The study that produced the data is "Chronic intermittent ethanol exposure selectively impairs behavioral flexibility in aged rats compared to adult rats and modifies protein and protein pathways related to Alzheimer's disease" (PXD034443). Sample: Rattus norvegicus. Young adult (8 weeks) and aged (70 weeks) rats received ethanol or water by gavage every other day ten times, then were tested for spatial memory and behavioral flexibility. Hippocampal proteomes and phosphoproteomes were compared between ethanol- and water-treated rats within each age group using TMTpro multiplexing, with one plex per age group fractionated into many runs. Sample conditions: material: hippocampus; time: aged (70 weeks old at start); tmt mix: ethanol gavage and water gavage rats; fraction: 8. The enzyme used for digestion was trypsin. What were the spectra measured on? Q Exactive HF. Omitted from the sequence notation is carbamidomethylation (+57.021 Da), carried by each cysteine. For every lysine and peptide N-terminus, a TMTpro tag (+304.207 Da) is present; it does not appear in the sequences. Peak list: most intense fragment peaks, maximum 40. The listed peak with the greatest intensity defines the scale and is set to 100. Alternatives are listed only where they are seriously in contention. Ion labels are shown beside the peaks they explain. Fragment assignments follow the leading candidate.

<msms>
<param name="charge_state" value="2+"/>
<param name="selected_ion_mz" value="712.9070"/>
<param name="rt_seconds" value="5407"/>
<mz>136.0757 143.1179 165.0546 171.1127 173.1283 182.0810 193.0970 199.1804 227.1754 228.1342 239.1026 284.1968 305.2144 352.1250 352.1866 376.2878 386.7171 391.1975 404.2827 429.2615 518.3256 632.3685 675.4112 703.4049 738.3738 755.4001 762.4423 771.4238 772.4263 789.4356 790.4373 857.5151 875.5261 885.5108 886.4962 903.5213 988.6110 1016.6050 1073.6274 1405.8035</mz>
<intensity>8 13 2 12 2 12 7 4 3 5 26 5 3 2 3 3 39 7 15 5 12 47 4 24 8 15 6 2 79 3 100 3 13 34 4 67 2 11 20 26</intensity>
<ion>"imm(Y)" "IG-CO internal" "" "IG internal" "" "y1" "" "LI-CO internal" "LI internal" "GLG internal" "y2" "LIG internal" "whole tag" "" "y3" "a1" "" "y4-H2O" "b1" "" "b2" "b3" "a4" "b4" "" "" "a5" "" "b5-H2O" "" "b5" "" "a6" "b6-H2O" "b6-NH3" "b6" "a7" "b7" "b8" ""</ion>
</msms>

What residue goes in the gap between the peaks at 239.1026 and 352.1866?
Observed 113.0840, residue mass 113.0841, matched to leucine or isoleucine (L/I).

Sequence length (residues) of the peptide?
Residue count: 11.

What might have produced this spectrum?
#1 VNNASLIGLGY: 99%